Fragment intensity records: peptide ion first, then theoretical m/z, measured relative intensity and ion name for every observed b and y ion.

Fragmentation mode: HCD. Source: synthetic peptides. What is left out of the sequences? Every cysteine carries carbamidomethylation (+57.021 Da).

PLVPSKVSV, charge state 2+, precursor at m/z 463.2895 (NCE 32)
118.086 50 y1
205.118 110 y2
211.144 999 b2
308.687 60 y6²⁺
310.213 170 b3
432.282 70 y4
519.314 50 y5
616.366 649 y6
622.392 30 b6
715.435 270 y7
828.519 20 y8

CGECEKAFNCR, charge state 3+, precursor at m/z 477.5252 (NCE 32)
175.119 150 y1
218.059 160 b2
298.634 40 y4²⁺
334.153 10 y5²⁺
335.150 170 y2
347.102 280 b3
398.200 190 y6²⁺
449.193 609 y3
462.721 100 y7²⁺
507.133 50 b4
542.737 559 y8²⁺
596.261 799 y4
607.258 220 y9²⁺
635.769 739 y10²⁺
636.175 30 b5
667.298 999 y5
795.393 230 y6
835.307 20 b7
924.436 100 y7
1084.466 30 y8

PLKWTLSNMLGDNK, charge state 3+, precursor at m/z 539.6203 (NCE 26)
147.113 131 y1
211.144 158 b2
261.156 500 y2
339.168 39 y6²⁺
339.239 53 b3
370.229 39 b6²⁺
433.204 999 y4
470.766 145 b8²⁺
536.286 145 b9²⁺
546.288 933 y5
626.366 66 b5
677.329 394 y6
678.853 158 b12²⁺
703.858 263 y12²⁺
739.450 66 b6
760.401 158 y13²⁺
791.372 302 y7
826.482 53 b7
878.404 381 y8
940.525 158 b8
1071.566 66 b9

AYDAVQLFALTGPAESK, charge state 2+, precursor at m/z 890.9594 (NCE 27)
234.145 170 y2
235.108 110 b2
350.135 519 b3
363.187 70 y3
421.172 569 b4
434.225 10 y4
520.240 310 b5
531.277 240 y5
588.299 659 y6
648.299 140 b6
689.346 529 y7
761.383 220 b7
802.430 390 y8
873.468 629 y9
908.451 100 b8
979.488 110 b9
1020.536 999 y10
1092.572 50 b10
1133.620 539 y11
1193.620 30 b11
1261.679 669 y12
1360.747 170 y13
1431.784 40 y14
1546.811 50 y15

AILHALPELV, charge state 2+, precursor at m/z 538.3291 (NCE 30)
118.086 370 y1
185.128 20 b2
231.170 310 y2
358.726 110 b7²⁺
360.213 10 y3
423.248 190 b8²⁺
435.271 150 b4
457.266 140 y4
479.790 20 b9²⁺
506.309 430 b5
619.393 849 b6
716.445 20 b7
845.488 999 b8
891.530 20 y8
958.572 190 b9

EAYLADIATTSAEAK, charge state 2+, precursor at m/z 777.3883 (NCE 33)
147.113 100 y1
201.087 849 b2
218.150 210 y2
347.193 150 y3
364.150 859 b3
418.230 210 y4
477.234 130 b4
505.262 300 y5
548.271 40 b5
606.309 300 y6
663.298 110 b6
707.357 470 y7
778.394 849 y8
891.478 380 y9
1006.505 729 y10
1077.542 999 y11
1190.626 340 y12
1353.690 70 y13

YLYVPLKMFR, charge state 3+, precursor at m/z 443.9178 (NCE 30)
175.119 30 y1
277.155 300 b2
322.187 20 y2
347.707 20 y5²⁺
396.233 999 y6²⁺
440.218 20 b3
445.768 120 y7²⁺
453.228 110 y3
527.299 50 y8²⁺
581.323 260 y4
583.841 70 y9²⁺
694.407 130 y5
791.460 849 y6
890.528 60 y7
1053.591 10 y8

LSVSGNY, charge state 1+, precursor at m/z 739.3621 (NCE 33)
182.081 415 y1
201.123 999 b2
296.124 843 y2
300.192 143 b3
353.146 208 y3
387.224 363 b4
440.178 480 y4
444.245 169 b5
539.246 260 y5
558.288 156 b6

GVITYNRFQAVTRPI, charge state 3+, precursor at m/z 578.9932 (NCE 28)
157.097 70 b2
229.155 10 y2
270.181 60 b3
371.229 40 b4
486.303 30 y4
544.322 20 y9²⁺
585.372 30 y5
601.344 160 y10²⁺
656.409 50 y6
682.875 490 y11²⁺
733.399 999 y12²⁺
784.468 20 y7
789.941 380 y13²⁺

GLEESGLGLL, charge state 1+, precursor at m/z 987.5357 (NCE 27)
132.102 20 y1
171.113 280 b2
245.186 90 y2
300.155 230 b3
302.207 130 y3
415.292 120 y4
429.198 240 b4
472.313 180 y5
516.230 290 b5
559.345 280 y6
573.251 659 b6
686.336 829 b7
688.388 90 y7
743.357 999 b8
817.430 50 y8
856.441 699 b9

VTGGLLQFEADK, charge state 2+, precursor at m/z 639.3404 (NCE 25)
147.113 85 y1
201.123 478 b2
262.140 32 y2
315.166 181 b4
333.177 74 y3
428.250 223 b5
462.219 74 y4
539.282 117 y10²⁺
541.334 85 b6
589.806 276 y11²⁺
609.288 191 y5
669.393 53 b7
737.346 298 y6
816.461 21 b8
945.504 42 b9
1020.536 96 y9
1077.557 999 y10
1131.568 21 b11
1178.605 159 y11

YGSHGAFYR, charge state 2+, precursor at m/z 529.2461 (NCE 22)
175.119 110 y1
221.092 60 b2
308.124 60 b3
338.182 40 y2
375.688 899 y6²⁺
419.204 779 y7²⁺
445.183 410 b4
447.714 669 y8²⁺
485.251 160 y3
502.204 60 b5
556.288 160 y4
573.242 120 b6
613.309 999 y5
720.310 130 b7
750.368 140 y6
837.400 60 y7
883.373 60 b8
894.422 110 y8

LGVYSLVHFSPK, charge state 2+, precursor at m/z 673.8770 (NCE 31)
147.113 180 y1
171.113 310 b2
244.166 440 y2
270.181 529 b3
331.198 350 y3
357.700 10 y6²⁺
414.242 50 y7²⁺
433.245 60 b4
457.758 140 y8²⁺
478.266 250 y4
520.277 60 b5
539.290 529 y9²⁺
588.824 220 y10²⁺
615.325 609 y5
617.335 310 y11²⁺
633.361 50 b6
714.393 549 y6
732.429 30 b7
827.477 390 y7
869.488 90 b8
914.509 999 y8
1016.556 70 b9
1077.573 919 y9
1103.588 110 b10
1176.641 70 y10
1233.663 140 y11

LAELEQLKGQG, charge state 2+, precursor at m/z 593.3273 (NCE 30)
185.128 999 b2
204.098 40 y2
261.119 70 y3
314.171 879 b3
380.203 20 y7²⁺
389.214 470 y4
427.255 160 b4
436.745 40 y8²⁺
491.782 10 b9²⁺
501.267 30 y9²⁺
502.298 290 y5
536.785 20 y10²⁺
555.811 20 b10²⁺
556.298 100 b5
630.357 240 y6
684.356 130 b6
759.400 400 y7
797.440 90 b7
872.484 240 y8
982.557 30 b9
1001.526 190 y9
1072.563 110 y10